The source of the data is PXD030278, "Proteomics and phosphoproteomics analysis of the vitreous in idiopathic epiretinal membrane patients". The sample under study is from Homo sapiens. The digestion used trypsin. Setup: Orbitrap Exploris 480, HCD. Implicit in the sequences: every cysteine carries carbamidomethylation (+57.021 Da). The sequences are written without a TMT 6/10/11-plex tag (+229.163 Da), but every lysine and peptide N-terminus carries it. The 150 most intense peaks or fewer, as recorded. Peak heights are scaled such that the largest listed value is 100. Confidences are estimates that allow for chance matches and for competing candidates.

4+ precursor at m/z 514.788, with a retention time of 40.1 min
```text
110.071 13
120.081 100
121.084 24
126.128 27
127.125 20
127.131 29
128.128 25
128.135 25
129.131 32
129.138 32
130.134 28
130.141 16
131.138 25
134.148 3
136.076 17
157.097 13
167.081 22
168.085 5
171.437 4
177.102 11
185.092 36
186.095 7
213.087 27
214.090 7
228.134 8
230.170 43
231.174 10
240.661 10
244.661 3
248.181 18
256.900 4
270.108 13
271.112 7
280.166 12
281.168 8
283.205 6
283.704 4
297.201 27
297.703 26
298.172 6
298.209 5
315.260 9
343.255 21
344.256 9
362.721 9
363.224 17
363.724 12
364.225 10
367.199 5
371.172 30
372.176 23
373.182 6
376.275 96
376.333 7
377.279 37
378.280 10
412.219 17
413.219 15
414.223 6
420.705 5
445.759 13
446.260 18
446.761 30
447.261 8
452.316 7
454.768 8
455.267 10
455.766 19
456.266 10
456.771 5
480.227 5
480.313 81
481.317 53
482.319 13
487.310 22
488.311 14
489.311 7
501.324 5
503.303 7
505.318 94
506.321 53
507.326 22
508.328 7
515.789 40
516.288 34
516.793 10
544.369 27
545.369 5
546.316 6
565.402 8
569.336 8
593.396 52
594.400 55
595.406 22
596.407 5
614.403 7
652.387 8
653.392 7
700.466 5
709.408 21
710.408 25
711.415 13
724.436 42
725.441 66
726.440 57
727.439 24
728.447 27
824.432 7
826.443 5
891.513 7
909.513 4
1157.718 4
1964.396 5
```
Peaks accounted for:
m/z 376.275: y1
m/z 505.318: y2
m/z 652.387: y3
m/z 709.408: y4
m/z 824.432: y5
m/z 343.255: b1
m/z 480.313: b2
m/z 240.661: b2²⁺
m/z 593.396: b3
m/z 297.201: b3²⁺
m/z 724.436: b4
m/z 362.721: b4²⁺
m/z 454.768: b6²⁺
m/z 487.310: y2-H2O
m/z 445.759: b6-H2O²⁺
m/z 315.260: a1
m/z 452.316: a2
m/z 565.402: a3
m/z 157.097: internal PS-CO
m/z 167.081: internal PS-H2O
m/z 185.092: internal PS
m/z 213.087: internal PD
m/z 228.134: internal LN
m/z 270.108: internal PDG
m/z 412.219: internal PSLN
m/z 110.071: Imm-H
m/z 120.081: Imm-F
m/z 230.170: tag ion
m/z 126.128: reporter ion
m/z 127.125: reporter ion
m/z 127.131: reporter ion
m/z 128.128: reporter ion
m/z 128.135: reporter ion
m/z 129.131: reporter ion
m/z 129.138: reporter ion
m/z 130.134: reporter ion
m/z 130.141: reporter ion
m/z 131.138: reporter ion
m/z 121.084: Imm-F iso1
m/z 168.085: internal PS-H2O iso1
m/z 186.095: internal PS iso1
m/z 214.090: internal PD iso1
m/z 231.174: tag ion iso1
m/z 344.256: b1 iso1
m/z 377.279: y1 iso1
m/z 378.280: y1 iso2
m/z 481.317: b2 iso1
m/z 482.319: b2 iso2
m/z 488.311: y2-H2O iso1
m/z 489.311: y2-H2O iso2
m/z 506.321: y2 iso1
m/z 507.326: y2 iso2
m/z 508.328: y2 iso3
Suggested sequence: IHIMPSLNPDGFEK (firm)
Monoisotopic mass: 2055.1229 Da
Matched intensity: 61%
From protein: Carboxypeptidase E (CPE, P16870)
Neutral mass: 2055.123 Da